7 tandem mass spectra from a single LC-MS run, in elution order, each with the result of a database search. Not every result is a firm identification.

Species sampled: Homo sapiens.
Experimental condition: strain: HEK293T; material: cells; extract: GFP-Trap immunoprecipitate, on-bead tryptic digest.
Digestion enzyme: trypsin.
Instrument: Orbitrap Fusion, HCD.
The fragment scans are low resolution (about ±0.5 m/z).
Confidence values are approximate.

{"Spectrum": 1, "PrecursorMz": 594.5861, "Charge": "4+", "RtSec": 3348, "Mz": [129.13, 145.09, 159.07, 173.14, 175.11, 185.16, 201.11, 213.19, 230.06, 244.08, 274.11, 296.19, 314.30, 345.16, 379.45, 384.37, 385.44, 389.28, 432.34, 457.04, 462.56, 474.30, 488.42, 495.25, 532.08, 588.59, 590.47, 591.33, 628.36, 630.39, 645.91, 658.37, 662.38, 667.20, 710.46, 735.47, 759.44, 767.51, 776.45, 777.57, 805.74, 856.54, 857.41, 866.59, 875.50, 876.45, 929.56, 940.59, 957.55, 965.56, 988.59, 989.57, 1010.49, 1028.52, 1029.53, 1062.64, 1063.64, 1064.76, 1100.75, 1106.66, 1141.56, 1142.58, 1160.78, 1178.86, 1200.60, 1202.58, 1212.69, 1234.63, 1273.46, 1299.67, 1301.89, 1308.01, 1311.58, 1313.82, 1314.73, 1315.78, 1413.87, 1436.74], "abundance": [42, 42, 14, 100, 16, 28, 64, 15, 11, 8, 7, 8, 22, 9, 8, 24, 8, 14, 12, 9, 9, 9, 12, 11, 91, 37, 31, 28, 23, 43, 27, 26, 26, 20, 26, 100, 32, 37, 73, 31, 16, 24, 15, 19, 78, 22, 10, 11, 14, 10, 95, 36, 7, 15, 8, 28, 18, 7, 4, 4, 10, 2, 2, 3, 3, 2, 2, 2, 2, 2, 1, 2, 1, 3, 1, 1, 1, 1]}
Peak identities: {"175.11": "y1", "389.28": "y3", "630.39": "y5", "767.51": "y6", "384.37": "y6(2+)", "866.59": "y7", "965.56": "y8", "1062.64": "y9", "532.08": "y9(2+)", "588.59": "y10(2+)", "645.91": "y11(2+)", "735.47": "y19(3+)", "173.14": "b2", "230.06": "b3", "856.54": "b8", "957.55": "b9", "1200.60": "b11", "1313.82": "b12", "940.59": "b9-NH3", "145.09": "a2", "929.56": "a9", "590.47": "parent-H2O(4+)", "857.41": "b8+i", "1063.64": "y9+i", "1314.73": "b12+i"}
Best candidate: TAGLRPMETKDIPVVHQLLTR [secure]
Formula: C104H179N31O30S | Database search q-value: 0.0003 | Source protein: Glycylpeptide N-tetradecanoyltransferase 1 (NMT1, P30419) | Precursor neutral mass: 2374.315 Da

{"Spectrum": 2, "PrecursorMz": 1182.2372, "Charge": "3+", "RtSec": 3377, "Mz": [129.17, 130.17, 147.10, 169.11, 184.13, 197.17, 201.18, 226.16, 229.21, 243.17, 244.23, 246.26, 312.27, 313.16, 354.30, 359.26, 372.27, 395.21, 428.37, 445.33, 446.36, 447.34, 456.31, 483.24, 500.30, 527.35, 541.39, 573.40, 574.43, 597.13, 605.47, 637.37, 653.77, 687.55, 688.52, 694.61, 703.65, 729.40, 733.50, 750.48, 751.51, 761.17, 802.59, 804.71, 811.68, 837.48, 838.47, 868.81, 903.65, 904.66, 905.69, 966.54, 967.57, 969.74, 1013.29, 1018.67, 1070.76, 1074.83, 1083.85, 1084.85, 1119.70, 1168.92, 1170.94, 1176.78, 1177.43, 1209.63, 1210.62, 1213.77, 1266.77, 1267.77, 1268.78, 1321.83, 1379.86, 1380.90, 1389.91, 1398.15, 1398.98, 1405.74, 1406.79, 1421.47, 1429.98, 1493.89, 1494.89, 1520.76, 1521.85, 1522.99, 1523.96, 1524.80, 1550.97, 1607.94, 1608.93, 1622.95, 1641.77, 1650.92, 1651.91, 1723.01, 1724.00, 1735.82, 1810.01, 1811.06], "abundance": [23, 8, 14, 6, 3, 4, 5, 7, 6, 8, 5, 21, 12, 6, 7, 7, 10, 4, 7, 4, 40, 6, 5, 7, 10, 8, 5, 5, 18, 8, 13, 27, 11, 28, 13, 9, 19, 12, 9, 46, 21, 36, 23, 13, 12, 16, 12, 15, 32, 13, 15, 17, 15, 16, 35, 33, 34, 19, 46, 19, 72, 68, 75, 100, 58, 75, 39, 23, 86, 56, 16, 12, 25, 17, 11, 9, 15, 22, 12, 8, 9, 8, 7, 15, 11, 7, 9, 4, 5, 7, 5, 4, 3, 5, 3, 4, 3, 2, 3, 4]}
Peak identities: {"147.10": "y1", "246.26": "y2", "359.26": "y3", "446.36": "y4", "574.43": "y5", "687.55": "y6", "802.59": "y7", "903.65": "y8", "1018.67": "y9", "1119.70": "y10", "1266.77": "y11", "1379.86": "y12", "1493.89": "y13", "1607.94": "y14", "804.71": "y14(2+)", "1723.01": "y15", "1810.01": "y16", "905.69": "y16(2+)", "1013.29": "y18(2+)", "1070.76": "y19(2+)", "1168.92": "y21(2+)", "1398.15": "y25(2+)", "243.17": "b2", "372.27": "b3", "500.30": "b4", "637.37": "b5", "750.48": "b6", "837.48": "b7", "966.54": "b8", "1209.63": "b10", "605.47": "b10(2+)", "653.77": "b11(2+)", "1405.74": "b12", "703.65": "b12(2+)", "1520.76": "b13", "761.17": "b13(2+)", "811.68": "b14(2+)", "1735.82": "b15", "868.81": "b15(2+)", "969.74": "b17(2+)", "1083.85": "b19(2+)", "1213.77": "b21(2+)", "1321.83": "b23(2+)", "1429.98": "b25(2+)", "129.17": "y1-H2O", "229.21": "y2-NH3", "428.37": "y4-H2O", "226.16": "b2-NH3", "354.30": "b3-H2O", "483.24": "b4-NH3", "733.50": "b6-NH3", "447.34": "y4+i", "688.52": "y6+i", "751.51": "b6+i", "904.66": "y8+i", "1210.62": "b10+i", "1267.77": "y11+i", "1380.90": "y12+i", "1406.79": "b12+i", "1494.89": "y13+i", "1521.85": "b13+i", "1608.93": "y14+i", "1724.00": "y15+i"}
Best candidate: NKEQHLSENEPVDTNSDNNLFTDTDLKSIVK [secure]
Formula: C149H238N42O58 | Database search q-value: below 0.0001 | Source protein: Nibrin (NBN, O60934) | Precursor neutral mass: 3543.690 Da

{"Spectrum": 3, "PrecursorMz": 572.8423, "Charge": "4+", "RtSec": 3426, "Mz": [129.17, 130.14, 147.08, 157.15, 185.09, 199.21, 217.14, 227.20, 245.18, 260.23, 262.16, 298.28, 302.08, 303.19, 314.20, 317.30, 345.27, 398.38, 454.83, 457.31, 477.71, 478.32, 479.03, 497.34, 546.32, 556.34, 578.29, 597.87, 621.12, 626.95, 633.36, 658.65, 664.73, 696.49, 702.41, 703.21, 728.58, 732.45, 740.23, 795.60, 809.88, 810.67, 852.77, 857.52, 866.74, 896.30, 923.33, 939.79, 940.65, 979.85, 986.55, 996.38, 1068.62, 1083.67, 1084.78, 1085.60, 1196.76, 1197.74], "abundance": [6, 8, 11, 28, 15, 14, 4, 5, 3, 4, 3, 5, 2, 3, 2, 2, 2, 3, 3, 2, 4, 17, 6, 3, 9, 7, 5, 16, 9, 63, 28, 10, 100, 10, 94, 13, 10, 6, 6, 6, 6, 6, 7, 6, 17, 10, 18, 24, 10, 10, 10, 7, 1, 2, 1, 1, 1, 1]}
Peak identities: {"147.08": "y1", "260.23": "y2", "795.60": "y6", "398.38": "y6(2+)", "454.83": "y7(2+)", "896.30": "y15(2+)", "939.79": "y16(2+)", "996.38": "y17(2+)", "664.73": "y17(3+)", "702.41": "y18(3+)", "185.09": "b2", "298.28": "b3", "696.49": "b7", "852.77": "b8", "129.17": "y1-H2O", "130.14": "y1-NH3", "157.15": "a2", "597.87": "y10(2+) or y15(3+)", "626.95": "b12(2+) or y16(3+)", "658.65": "y5 or y17-H2O(3+)"}
Best candidate: ALIISPTRELASQIHRELIK [secure]
Formula: C102H178N30O29 | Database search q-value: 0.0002 | Source protein: Probable ATP-dependent RNA helicase DDX52 (DDX52, Q9Y2R4) | Precursor neutral mass: 2287.340 Da

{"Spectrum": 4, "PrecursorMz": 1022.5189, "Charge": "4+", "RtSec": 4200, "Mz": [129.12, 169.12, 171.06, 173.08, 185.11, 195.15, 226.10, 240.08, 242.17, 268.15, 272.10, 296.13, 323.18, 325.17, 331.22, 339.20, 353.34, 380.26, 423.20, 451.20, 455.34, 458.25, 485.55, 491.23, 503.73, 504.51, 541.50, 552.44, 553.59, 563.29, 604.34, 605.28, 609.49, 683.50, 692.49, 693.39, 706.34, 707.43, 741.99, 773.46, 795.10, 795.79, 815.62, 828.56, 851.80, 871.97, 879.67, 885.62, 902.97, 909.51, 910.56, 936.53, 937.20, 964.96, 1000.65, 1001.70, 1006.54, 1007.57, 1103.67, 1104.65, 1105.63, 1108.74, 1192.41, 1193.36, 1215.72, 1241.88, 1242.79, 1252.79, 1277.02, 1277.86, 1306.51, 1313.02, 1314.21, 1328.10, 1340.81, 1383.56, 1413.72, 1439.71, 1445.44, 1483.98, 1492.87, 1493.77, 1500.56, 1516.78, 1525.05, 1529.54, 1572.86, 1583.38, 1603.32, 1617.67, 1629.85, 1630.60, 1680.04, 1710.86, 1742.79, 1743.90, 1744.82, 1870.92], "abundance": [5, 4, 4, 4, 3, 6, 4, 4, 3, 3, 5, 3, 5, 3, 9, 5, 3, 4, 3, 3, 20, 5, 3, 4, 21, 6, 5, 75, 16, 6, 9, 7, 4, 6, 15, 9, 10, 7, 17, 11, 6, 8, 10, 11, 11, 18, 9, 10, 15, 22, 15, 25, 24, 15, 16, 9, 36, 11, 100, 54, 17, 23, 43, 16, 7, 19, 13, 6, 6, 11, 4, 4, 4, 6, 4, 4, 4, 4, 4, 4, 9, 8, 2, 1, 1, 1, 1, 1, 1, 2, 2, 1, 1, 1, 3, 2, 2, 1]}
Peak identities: {"331.22": "y3", "541.50": "y5", "909.51": "y9", "455.34": "y9(2+)", "1006.54": "y10", "503.73": "y10(2+)", "1103.67": "y11", "552.44": "y11(2+)", "937.20": "y20(2+)", "604.34": "b5", "1383.56": "b12", "692.49": "b12(2+)", "741.99": "b13(2+)", "1629.85": "b14", "815.62": "b14(2+)", "1742.79": "b15", "871.97": "b15(2+)", "1870.92": "b16", "1000.65": "b17(2+)", "1192.41": "b21(2+)", "1241.88": "b22(2+)", "1277.02": "b23(2+)", "851.80": "b23(3+)", "885.62": "b24(3+)", "1492.87": "b28(2+)", "268.15": "b2-NH3", "339.20": "b3-NH3", "879.67": "y19-H2O(2+) or b24-H2O(3+)", "910.56": "y9+i", "1007.57": "y10+i", "1104.65": "y11+i", "1743.90": "b15+i"}
Best candidate: RQAFTPSSTM(ox)MEVFLQEKSPAVATSTAAPPPPSSPLPSK [favoured] or RQAFTPSSTMM(ox)EVFLQEKSPAVATSTAAPPPPSSPLPSK [outside chance]
The fragments leave the site open.
Source protein: Ubiquitin-associated protein 2-like (UBAP2L, Q14157) | Precursor neutral mass: 4086.046 Da

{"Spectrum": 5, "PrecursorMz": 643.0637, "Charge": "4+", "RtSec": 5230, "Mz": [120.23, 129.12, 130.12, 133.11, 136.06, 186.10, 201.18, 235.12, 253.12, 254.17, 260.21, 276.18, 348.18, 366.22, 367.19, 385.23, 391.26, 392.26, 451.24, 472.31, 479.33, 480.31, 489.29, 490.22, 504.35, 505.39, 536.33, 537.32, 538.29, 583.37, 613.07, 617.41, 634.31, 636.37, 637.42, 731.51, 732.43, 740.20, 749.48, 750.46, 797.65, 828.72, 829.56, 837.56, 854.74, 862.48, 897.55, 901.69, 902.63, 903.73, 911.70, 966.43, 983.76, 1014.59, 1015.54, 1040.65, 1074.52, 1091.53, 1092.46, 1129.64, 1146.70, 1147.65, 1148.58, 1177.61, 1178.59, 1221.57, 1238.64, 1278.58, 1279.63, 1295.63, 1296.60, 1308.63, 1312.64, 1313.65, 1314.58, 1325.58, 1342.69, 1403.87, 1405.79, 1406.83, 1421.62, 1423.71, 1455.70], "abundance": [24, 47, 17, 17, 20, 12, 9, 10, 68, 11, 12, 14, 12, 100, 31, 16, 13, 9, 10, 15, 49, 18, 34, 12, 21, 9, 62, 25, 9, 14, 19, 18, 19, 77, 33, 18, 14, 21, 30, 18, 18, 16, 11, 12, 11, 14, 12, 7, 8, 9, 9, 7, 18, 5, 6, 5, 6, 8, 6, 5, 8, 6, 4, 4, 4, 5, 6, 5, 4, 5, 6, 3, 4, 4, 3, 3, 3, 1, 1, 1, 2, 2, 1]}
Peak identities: {"133.11": "y1", "489.29": "y4", "636.37": "y5", "749.48": "y6", "1146.70": "y9", "740.20": "y12(2+)", "797.65": "y13(2+)", "854.74": "y14(2+)", "253.12": "b2", "366.22": "b3", "479.33": "b4", "536.33": "b5", "862.48": "b8", "1091.53": "b10", "1238.64": "b11", "1295.63": "b12", "1423.71": "b13", "837.56": "b15(2+)", "472.31": "y4-NH3", "1129.64": "y9-NH3", "235.12": "b2-H2O", "348.18": "b3-H2O", "1074.52": "b10-NH3", "1221.57": "b11-NH3", "1278.58": "b12-NH3", "120.23": "imm F", "136.06": "imm Y", "367.19": "b3+i", "480.31": "b4+i", "490.22": "y4+i", "537.32": "b5+i", "637.42": "y5+i", "750.46": "y6+i", "1092.46": "b10+i", "1147.65": "y9+i", "1279.63": "b12-NH3+i"}
Best candidate: DHLIGPNDNDFGKYSFLFKDLN [secure]
Formula: C118H169N29O36 | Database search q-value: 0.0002 | Source protein: Zinc finger CCCH domain-containing protein 7A (ZC3H7A, Q8IWR0) | Precursor neutral mass: 2568.226 Da

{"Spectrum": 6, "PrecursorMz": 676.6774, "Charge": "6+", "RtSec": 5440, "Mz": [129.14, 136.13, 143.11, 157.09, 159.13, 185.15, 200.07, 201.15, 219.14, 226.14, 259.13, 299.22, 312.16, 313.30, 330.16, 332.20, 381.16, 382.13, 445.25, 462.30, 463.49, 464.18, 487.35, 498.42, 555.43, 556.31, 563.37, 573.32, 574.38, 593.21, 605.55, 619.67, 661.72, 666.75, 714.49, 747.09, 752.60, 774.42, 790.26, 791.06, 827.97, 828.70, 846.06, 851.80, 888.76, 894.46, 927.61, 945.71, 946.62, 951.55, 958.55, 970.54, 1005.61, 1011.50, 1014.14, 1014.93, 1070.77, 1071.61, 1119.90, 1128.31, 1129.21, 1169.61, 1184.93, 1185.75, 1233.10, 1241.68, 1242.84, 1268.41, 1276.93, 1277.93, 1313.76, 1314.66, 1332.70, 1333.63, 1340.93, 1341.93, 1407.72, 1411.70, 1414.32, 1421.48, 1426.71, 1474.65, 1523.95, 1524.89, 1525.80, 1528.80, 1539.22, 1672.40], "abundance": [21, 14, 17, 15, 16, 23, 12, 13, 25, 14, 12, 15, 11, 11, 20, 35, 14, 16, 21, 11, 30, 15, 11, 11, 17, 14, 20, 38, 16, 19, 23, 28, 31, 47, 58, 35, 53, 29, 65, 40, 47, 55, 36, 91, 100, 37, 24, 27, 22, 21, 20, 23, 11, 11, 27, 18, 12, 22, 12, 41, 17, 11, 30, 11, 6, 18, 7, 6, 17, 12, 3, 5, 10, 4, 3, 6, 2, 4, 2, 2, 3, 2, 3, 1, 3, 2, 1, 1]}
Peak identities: {"381.16": "y3", "487.35": "y8(2+)", "1523.95": "y13", "888.76": "y15(2+)", "945.71": "y16(2+)", "1014.14": "y17(2+)", "1070.77": "y18(2+)", "714.49": "y18(3+)", "1128.31": "y19(2+)", "1184.93": "y20(2+)", "790.26": "y20(3+)", "827.97": "y21(3+)", "1276.93": "y22(2+)", "851.80": "y22(3+)", "1340.93": "y23(2+)", "894.46": "y23(3+)", "219.14": "b2", "332.20": "b3", "445.25": "b4", "573.32": "b5", "958.55": "b18(2+)", "129.14": "y1-H2O", "201.15": "b2-H2O", "752.60": "y19(3+) or b14(2+)", "574.38": "b5+i", "1524.89": "y13+i"}
Best candidate: M(ox)ALIQMGSVEEAVQALIDLHNHDLGENHHLRVSFSK [secure]
Formula: C175H280N52O55S2 | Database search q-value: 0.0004 | Source protein: Polypyrimidine tract-binding protein 1 (PTBP1, P26599) | Precursor neutral mass: 4054.021 Da

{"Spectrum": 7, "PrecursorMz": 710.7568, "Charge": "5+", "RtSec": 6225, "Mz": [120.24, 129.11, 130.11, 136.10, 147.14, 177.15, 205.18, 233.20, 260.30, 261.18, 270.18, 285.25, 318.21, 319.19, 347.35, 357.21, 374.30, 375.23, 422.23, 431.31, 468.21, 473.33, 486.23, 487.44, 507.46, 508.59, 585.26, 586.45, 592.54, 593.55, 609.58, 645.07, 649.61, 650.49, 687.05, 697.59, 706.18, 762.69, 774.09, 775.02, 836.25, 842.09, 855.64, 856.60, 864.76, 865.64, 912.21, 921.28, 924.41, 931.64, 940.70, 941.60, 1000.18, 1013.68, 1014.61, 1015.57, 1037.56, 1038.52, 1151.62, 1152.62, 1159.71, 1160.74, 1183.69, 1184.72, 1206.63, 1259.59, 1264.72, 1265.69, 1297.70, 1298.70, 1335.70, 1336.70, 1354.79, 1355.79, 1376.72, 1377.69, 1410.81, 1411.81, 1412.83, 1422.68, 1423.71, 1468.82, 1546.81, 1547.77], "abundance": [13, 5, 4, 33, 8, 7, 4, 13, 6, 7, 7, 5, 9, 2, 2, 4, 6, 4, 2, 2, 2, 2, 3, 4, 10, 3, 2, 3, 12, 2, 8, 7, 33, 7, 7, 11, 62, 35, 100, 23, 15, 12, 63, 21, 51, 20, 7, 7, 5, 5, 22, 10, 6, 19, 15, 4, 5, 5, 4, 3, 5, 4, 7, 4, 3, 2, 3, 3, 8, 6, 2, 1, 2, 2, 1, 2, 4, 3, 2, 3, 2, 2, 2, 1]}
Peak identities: {"374.30": "y3", "1013.68": "y8", "507.46": "y8(2+)", "1183.69": "y10", "592.54": "y10(2+)", "1297.70": "y11", "649.61": "y11(2+)", "1410.81": "y12", "706.18": "y12(2+)", "762.69": "y13(2+)", "836.25": "y14(2+)", "864.76": "y15(2+)", "921.28": "y16(2+)", "645.07": "b12(2+)", "1546.81": "b14", "774.09": "b14(2+)", "855.64": "b15(2+)", "940.70": "b17(2+)", "129.11": "y1-H2O", "270.18": "b3-H2O", "486.23": "b5-H2O", "120.24": "imm F", "136.10": "imm Y", "1014.61": "y8+i", "1184.72": "y10+i", "1298.70": "y11+i", "1411.81": "y12+i", "1547.77": "b14+i"}
Best candidate: SSLSEKGRQEDAEEYLGFILNGLHEEMLNLK [secure]
Formula: C154H245N41O53S | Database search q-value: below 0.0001 | Source protein: Ubiquitin carboxyl-terminal hydrolase 10 (USP10, Q14694) | Precursor neutral mass: 3548.748 Da